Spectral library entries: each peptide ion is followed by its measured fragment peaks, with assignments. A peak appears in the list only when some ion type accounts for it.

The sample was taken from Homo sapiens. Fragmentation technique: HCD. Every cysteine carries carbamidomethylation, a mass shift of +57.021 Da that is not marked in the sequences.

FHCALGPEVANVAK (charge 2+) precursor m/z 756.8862
	mz:110.071 int:21 ion:immonium H
	mz:120.081 int:7 ion:immonium F
	mz:129.102 int:33 ion:y1-H2O
	mz:130.086 int:6 ion:y1-NH3
	mz:133.043 int:7 ion:immonium C(cam)
	mz:147.112 int:11 ion:y1
	mz:186.087 int:4 ion:internal AN
	mz:218.149 int:13 ion:y2
	mz:227.102 int:4 ion:internal PE
	mz:257.139 int:23 ion:a2
	mz:285.133 int:100 ion:b2
	mz:298.096 int:7 ion:internal HC
	mz:345.156 int:4 ion:internal CAL
	mz:431.261 int:8 ion:y4
	mz:445.163 int:27 ion:b3
	mz:502.296 int:8 ion:y5
	mz:506.237 int:5 ion:b9^2+
	mz:516.201 int:13 ion:b4
	mz:601.287 int:4 ion:a5
	mz:601.366 int:4 ion:y6
	mz:629.284 int:12 ion:b5
	mz:683.348 int:10 ion:y13^2+
	mz:686.304 int:8 ion:b6
	mz:827.459 int:11 ion:y8
	mz:884.483 int:28 ion:y9
	mz:912.399 int:5 ion:b8
	mz:997.568 int:12 ion:y10
	mz:1011.477 int:5 ion:b9
	mz:1068.602 int:18 ion:y11
	mz:1082.503 int:4 ion:b10
	mz:1196.559 int:5 ion:b11
	mz:1228.634 int:32 ion:y12
ID confidence: 0.99

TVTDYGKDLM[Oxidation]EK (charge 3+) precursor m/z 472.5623
	mz:129.102 int:34 ion:y1-H2O
	mz:130.086 int:7 ion:y1-NH3
	mz:136.075 int:31 ion:immonium Y
	mz:147.112 int:13 ion:y1
	mz:173.128 int:100 ion:a2
	mz:183.113 int:4 ion:b2-H2O
	mz:186.123 int:4 ion:internal GK
	mz:189.087 int:7 ion:internal TD-CO
	mz:201.123 int:19 ion:b2
	mz:217.081 int:14 ion:internal TD
	mz:229.117 int:3 ion:internal DL
	mz:258.144 int:3 ion:y2-H2O
	mz:276.155 int:4 ion:y2
	mz:418.711 int:3 ion:y7^2+
	mz:468.244 int:8 ion:y8-CH4SO^2+
	mz:500.243 int:19 ion:y8^2+
	mz:536.272 int:6 ion:y4
	mz:557.754 int:3 ion:y9^2+
	mz:576.282 int:11 ion:y10-CH4SO^2+
	mz:587.300 int:3 ion:y5-CH4SO
	mz:608.281 int:15 ion:y10^2+
	mz:651.301 int:5 ion:y5
	mz:772.419 int:7 ion:y7-CH4SO
	mz:836.419 int:9 ion:y7
	mz:935.479 int:5 ion:y8-CH4SO
	mz:999.479 int:3 ion:y8
ID confidence: 0.99

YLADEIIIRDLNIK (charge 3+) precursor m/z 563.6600
	mz:129.102 int:14 ion:y1-H2O
	mz:130.086 int:8 ion:y1-NH3
	mz:136.075 int:100 ion:immonium Y
	mz:147.112 int:15 ion:y1
	mz:157.133 int:2 ion:internal LA-CO
	mz:159.076 int:2 ion:internal AD-CO
	mz:185.128 int:1 ion:internal LA
	mz:187.071 int:7 ion:internal AD
	mz:228.134 int:1 ion:internal LN
	mz:245.076 int:4 ion:internal DE
	mz:249.159 int:52 ion:a2
	mz:260.196 int:6 ion:y2
	mz:277.154 int:9 ion:b2
	mz:300.154 int:2 ion:internal LAD
	mz:316.113 int:11 ion:internal ADE
	mz:357.212 int:1 ion:y3-NH3
	mz:358.160 int:2 ion:internal DEI
	mz:374.238 int:2 ion:y3
	mz:429.196 int:6 ion:internal LADE
	mz:487.322 int:5 ion:y4
	mz:492.813 int:1 ion:y8^2+
	mz:549.356 int:4 ion:y9^2+
	mz:604.867 int:1 ion:y10-H2O^2+
	mz:605.366 int:1 ion:y10-NH3^2+
	mz:613.875 int:7 ion:y10^2+
	mz:671.388 int:5 ion:y11^2+
	mz:706.907 int:29 ion:y12^2+
	mz:741.422 int:2 ion:y6-NH3
	mz:758.448 int:3 ion:y6
	mz:763.451 int:6 ion:y13^2+
	mz:854.509 int:2 ion:y7-NH3
	mz:871.537 int:4 ion:y7
	mz:984.616 int:8 ion:y8
	mz:1097.705 int:2 ion:y9
ID confidence: 0.99